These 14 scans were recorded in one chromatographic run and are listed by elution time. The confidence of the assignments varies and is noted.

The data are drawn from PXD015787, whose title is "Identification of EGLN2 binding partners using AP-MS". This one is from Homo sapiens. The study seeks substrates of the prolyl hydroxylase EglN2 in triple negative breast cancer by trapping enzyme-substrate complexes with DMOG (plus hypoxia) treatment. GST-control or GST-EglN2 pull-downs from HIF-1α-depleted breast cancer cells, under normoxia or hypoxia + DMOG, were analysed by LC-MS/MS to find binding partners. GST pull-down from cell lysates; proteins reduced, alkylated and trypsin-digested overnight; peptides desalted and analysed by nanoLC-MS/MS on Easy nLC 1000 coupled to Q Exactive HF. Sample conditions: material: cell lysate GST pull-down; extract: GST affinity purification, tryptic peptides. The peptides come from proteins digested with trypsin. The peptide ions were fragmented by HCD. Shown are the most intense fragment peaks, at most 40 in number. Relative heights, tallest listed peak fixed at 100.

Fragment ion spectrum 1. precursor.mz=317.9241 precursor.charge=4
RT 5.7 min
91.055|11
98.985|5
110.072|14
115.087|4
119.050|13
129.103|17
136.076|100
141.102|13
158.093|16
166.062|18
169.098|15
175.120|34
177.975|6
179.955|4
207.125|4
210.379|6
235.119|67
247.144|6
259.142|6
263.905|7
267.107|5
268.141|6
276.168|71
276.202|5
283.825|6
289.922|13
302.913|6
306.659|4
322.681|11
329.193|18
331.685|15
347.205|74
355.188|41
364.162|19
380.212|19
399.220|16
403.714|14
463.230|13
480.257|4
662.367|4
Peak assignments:
- 175.120: y1
- 276.168: y2
- 347.205: y3
- 235.119: b2
- 364.162: b3
- 463.230: b4
- 380.212: b7^2
- 158.093: y1-NH3
- 259.142: y2-NH3
- 329.193: y3-H2O
- 207.125: a2
- 141.102: int. PA-CO
- 169.098: int. PA
- 267.107: int. HE
- 110.072: Imm-H
- 136.076: Imm-Y
Candidates, best first:
1) PHEVKPAYATR, probability 0.99

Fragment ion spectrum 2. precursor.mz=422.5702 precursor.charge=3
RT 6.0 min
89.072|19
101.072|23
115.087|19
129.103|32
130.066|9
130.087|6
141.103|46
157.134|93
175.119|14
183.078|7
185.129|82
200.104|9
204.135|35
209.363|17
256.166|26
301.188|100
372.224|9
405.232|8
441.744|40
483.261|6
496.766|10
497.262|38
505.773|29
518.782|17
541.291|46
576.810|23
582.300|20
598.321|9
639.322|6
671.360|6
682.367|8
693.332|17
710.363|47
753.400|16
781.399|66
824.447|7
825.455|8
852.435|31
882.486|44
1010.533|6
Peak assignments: no ion series assigned
Candidates, best first: no reliable match

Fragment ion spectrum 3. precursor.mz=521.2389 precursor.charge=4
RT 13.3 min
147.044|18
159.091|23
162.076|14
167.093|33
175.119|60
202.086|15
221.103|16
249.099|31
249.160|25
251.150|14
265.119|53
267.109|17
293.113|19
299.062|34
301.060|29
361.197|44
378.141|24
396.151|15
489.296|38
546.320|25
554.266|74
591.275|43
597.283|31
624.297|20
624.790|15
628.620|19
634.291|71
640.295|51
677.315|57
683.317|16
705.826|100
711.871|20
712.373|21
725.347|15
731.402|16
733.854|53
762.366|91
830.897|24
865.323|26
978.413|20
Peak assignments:
- 175.119: y1
- 361.197: y2
- 546.320: y3
- 624.297: y9^2
- 705.826: y10^2
- 762.366: y11^2
- 830.897: y12^2
- 554.266: y12^3
- 597.283: y13^3
- 640.295: y14^3
- 293.113: b2
- 265.119: a2
- 249.099: int. EH-H2O
- 251.150: int. HL
- 267.109: int. EH
- 378.141: int. EEH-H2O
- 396.151: int. EEH
- 159.091: Imm-W
Candidates, best first:
1) YEEHLYERDEGDK(cam)WR, probability 0.15
2) YEEHLYERDEGD(cam)KWR, probability 0.15
3) YEEHLYERD(cam)EGDKWR, probability 0.15
4) YEEHLYERDE(cam)GDKWR, probability 0.10
The doubt is over which residue is modified.

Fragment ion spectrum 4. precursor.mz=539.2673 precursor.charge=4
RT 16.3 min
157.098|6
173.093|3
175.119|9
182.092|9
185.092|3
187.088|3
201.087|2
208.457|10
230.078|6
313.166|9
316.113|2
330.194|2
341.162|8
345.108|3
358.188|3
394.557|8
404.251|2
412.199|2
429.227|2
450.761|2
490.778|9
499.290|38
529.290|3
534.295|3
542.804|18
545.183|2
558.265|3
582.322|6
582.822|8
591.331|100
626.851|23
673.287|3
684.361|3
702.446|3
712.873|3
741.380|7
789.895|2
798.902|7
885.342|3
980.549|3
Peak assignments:
- 175.119: y1
- 529.290: y4
- 450.761: y7^2
- 499.290: y8^2
- 542.804: y9^2
- 591.331: y10^2
- 394.557: y10^3
- 626.851: y11^2
- 684.361: y12^2
- 712.873: y13^2
- 741.380: y14^2
- 798.902: y15^2
- 358.188: b2
- 429.227: b3
- 558.265: b4
- 673.287: b5
- 980.549: y8-NH3
- 490.778: y8-NH3^2
- 534.295: y9-NH3^2
- 582.322: y10-H2O^2
- 582.822: y10-NH3^2
- 789.895: y15-H2O^2
- 341.162: b2-NH3
- 412.199: b3-NH3
- 885.342: b8-NH3
- 330.194: a2
- 157.098: int. PS-CO
- 173.093: int. AE-CO
- 185.092: int. PS
- 201.087: int. AE
- 230.078: int. DGG
- 316.113: int. AED
Candidates, best first:
1) (carb)-KWAEDGGDAPSPSKRPWAR, probability 0.75
2) K(carb)WAEDGGDAPSPSKRPWAR, probability 0.10
The doubt is over which residue is modified.

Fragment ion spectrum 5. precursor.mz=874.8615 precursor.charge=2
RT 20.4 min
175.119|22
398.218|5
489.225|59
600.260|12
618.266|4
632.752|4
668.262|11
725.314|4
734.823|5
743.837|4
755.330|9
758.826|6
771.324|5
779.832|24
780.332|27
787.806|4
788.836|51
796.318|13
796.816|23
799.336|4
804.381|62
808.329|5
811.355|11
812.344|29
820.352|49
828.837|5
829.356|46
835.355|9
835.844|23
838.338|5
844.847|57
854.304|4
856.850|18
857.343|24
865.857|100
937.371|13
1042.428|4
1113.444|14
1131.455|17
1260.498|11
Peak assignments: no ion series assigned
Candidates, best first: no peptide assigned

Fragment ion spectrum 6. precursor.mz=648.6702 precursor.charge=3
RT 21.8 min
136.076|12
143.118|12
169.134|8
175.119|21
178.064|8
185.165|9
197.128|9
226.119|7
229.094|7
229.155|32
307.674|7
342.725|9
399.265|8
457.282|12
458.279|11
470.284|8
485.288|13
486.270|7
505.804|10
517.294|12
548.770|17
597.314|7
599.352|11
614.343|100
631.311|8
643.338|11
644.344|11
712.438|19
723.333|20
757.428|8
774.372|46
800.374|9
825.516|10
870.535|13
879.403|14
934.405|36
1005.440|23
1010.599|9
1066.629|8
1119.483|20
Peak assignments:
- 175.119: y1
- 517.294: y4
- 614.343: y5
- 307.674: y5^2
- 774.372: y6
- 934.405: y7
- 1005.440: y8
- 1119.483: y9
- 486.270: b4
- 599.352: b5
- 712.438: b6
- 825.516: b7
- 470.284: b8^2
- 1010.599: b9
- 505.804: b9^2
- 597.314: y5-NH3
- 226.119: b2-NH3
Candidates, best first:
1) (cam)-KGDKILLNAC(cam)C(cam)PGWVR, probability 0.65
2) K(cam)GDKILLNAC(cam)C(cam)PGWVR, probability 0.05
The doubt is over which residue is modified.

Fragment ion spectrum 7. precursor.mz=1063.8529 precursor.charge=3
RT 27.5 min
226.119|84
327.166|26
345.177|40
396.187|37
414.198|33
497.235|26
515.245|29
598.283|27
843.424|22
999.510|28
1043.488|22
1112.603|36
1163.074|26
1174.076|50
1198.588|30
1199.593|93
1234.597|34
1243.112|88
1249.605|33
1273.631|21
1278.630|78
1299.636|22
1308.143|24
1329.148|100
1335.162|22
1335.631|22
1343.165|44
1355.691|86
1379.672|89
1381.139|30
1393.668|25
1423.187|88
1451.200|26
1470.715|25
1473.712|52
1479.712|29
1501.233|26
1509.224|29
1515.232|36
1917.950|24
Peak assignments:
- 843.424: y9
- 1112.603: y11
- 1355.691: y14
- 1470.715: y15
- 1199.593: y24^2
- 1243.112: y25^2
- 1278.630: y26^2
- 1329.148: y27^2
- 1379.672: y28^2
- 1423.187: y29^2
- 1473.712: y30^2
- 1509.224: y31^2
- 345.177: b4
- 1273.631: b13
- 1174.076: b24^2
- 1343.165: b27^2
- 1451.200: b29^2
- 1479.712: b30^2
- 1515.232: b31^2
- 1234.597: y25-NH3^2
- 226.119: b3-H2O
- 327.166: b4-H2O
- 414.198: b5-H2O
- 515.245: b6-H2O
Candidates, best first:
1) ATATSTTASPLRDGFGGQDGGELRPLQSEGAAA, probability 0.99

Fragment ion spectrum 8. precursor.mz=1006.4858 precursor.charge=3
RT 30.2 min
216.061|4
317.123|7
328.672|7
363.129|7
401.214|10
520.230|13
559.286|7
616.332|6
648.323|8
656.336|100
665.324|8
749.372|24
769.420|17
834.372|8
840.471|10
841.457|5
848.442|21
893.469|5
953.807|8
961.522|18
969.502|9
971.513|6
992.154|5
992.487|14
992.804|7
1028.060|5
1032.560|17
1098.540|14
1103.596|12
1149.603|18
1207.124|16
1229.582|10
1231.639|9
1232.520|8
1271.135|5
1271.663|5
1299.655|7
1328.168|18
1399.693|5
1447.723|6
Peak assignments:
- 520.230: y4
- 648.323: y5
- 749.372: y6
- 848.442: y7
- 961.522: y8
- 1032.560: y9
- 1103.596: y10
- 616.332: y12^2
- 1447.723: y14
- 893.469: y17^2
- 971.513: y18^2
- 1028.060: y19^2
- 1149.603: y22^2
- 1207.124: y23^2
- 1271.135: y24^2
- 1299.655: y25^2
- 1328.168: y26^2
- 953.807: y28^3
- 216.061: b2
- 363.129: b3
- 1232.520: b12
Candidates, best first:
1) (carb)-DGFGGQDGGELRPLQSEGAAALVTKGC(cam)QR, probability 0.90

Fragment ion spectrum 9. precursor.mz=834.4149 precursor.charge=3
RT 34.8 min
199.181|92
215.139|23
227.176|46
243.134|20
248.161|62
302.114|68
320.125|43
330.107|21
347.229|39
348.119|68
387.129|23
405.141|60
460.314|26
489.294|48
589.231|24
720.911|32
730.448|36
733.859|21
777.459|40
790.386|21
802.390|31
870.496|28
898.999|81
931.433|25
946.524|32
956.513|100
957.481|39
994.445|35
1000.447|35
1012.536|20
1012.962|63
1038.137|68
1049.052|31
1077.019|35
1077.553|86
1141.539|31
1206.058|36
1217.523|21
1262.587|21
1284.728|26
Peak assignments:
- 248.161: y2
- 347.229: y3
- 460.314: y4
- 730.448: y8
- 946.524: y10
- 1284.728: y13
- 720.911: y14^2
- 777.459: y15^2
- 870.496: y17^2
- 898.999: y18^2
- 956.513: y19^2
- 1049.052: y21^2
- 348.119: b3
- 405.141: b4
- 1217.523: b12
- 330.107: b3-H2O
- 387.129: b4-H2O
- 1012.962: b21-NH3^2
- 320.125: a3
- 215.139: int. EL-CO
- 243.134: int. EL
Candidates, best first:
1) (fo)-DGFGGQDGGELRPLQSEGAAALVTK, probability 0.85

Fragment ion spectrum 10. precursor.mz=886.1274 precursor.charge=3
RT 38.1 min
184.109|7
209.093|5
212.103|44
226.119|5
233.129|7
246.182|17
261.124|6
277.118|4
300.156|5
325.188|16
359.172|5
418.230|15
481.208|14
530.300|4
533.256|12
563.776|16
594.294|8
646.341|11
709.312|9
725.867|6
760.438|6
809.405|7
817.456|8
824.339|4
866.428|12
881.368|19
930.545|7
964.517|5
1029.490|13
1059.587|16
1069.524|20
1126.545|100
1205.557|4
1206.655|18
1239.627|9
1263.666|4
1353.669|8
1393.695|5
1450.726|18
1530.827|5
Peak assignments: no ion series assigned
Candidates, best first: not identified

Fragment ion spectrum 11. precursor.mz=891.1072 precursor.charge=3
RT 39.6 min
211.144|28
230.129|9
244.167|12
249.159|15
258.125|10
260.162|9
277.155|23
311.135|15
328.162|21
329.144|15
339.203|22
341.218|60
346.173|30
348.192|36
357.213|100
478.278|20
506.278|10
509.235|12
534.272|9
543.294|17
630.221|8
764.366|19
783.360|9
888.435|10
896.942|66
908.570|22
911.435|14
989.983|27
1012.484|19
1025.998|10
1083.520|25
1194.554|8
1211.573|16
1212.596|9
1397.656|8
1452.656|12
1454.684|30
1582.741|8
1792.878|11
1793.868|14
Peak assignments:
- 244.167: y2
- 341.218: y3
- 478.278: y4
- 764.366: y8
- 911.435: y9
- 1012.484: y10
- 1083.520: y11
- 1211.573: y12
- 1397.656: y13
- 1454.684: y14
- 1582.741: y15
- 1792.878: y17
- 896.942: y17^2
- 989.983: y18^2
- 346.173: b3
- 509.235: b4
- 1194.554: y12-NH3
- 783.360: y15-NH3^2
- 888.435: y17-NH3^2
- 328.162: b3-H2O
- 329.144: b3-NH3
- 211.144: int. PL
- 230.129: int. AW-CO
- 249.159: int. YI-CO
- 258.125: int. AW
- 277.155: int. YI
- 339.203: int. PLQ
- 348.192: int. YIA
- 534.272: int. YIAW
- 1793.868: y17 isotope
Candidates, best first:
1) SSK(carb)YIAWPLQGWQATFGGGDHPPK, probability 0.80
2) (carb)-SSKYIAWPLQGWQATFGGGDHPPK, probability 0.05
The doubt is over which residue is modified.

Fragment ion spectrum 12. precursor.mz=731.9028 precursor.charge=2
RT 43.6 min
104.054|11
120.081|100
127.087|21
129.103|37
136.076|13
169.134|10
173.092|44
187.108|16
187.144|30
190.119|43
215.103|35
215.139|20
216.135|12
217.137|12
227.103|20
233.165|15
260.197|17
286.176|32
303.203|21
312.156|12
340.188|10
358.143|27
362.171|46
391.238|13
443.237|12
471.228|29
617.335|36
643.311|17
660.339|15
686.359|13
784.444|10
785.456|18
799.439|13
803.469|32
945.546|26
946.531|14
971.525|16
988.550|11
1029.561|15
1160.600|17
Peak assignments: no ion series assigned
Candidates, best first: no peptide assigned

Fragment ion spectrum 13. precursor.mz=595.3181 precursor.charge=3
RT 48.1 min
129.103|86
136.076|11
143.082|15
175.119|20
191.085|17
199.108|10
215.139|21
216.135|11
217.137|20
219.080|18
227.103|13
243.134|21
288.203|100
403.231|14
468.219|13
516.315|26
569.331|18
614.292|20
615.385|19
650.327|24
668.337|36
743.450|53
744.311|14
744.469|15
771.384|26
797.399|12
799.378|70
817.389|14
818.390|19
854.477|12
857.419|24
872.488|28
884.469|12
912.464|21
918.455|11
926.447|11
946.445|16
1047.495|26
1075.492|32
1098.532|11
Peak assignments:
- 175.119: y1
- 288.203: y2
- 403.231: y3
- 516.315: y4
- 615.385: y5
- 872.488: y8
- 468.219: b4
- 668.337: b6
- 799.378: b7
- 912.464: b8
- 1098.532: b10
- 854.477: y8-H2O
- 650.327: b6-H2O
- 771.384: a7
- 884.469: a8
- 191.085: int. SM-CO
- 215.139: int. EI-CO
- 219.080: int. SM
- 243.134: int. EI
Candidates, best first:
1) E(-h2o)RAEISMLEGAVLDIR, probability 0.30
2) ERAE(-h2o)ISMLEGAVLDIR, probability 0.30
3) ERAEIS(-h2o)MLEGAVLDIR, probability 0.25
The doubt is over which residue is modified.

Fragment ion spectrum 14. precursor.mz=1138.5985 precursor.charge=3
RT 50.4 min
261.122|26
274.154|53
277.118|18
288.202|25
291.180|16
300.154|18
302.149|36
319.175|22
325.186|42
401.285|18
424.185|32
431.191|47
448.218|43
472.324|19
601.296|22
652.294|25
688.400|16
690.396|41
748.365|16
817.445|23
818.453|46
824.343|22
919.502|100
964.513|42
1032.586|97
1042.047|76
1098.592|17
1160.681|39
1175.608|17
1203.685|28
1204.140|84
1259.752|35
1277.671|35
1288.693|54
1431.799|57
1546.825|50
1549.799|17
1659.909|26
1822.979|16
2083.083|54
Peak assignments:
- 288.202: y2
- 401.285: y3
- 472.324: y4
- 690.396: y6
- 818.453: y7
- 919.502: y8
- 1032.586: y9
- 1160.681: y10
- 1259.752: y11
- 1431.799: y13
- 1546.825: y14
- 1659.909: y15
- 1822.979: y16
- 2083.083: y18
- 1042.047: y18^2
- 1098.592: y19^2
- 1204.140: y21^2
- 1277.671: y22^2
- 319.175: b2
- 448.218: b3
- 302.149: b2-NH3
- 431.191: b3-NH3
- 601.296: b5-NH3
- 291.180: a2
- 261.122: int. PY
- 277.118: int. FE
- 300.154: int. ELG
- 325.186: int. PNL
- 424.185: int. PYY
- 652.294: int. PYYID
- 748.365: int. PNLPYY
Candidates, best first:
1) (carb)-KFELGLEFPNLPYYIDGDVKLTQSMAIIR, probability 0.60
2) K(carb)FELGLEFPNLPYYIDGDVKLTQSMAIIR, probability 0.30
The doubt is over which residue is modified.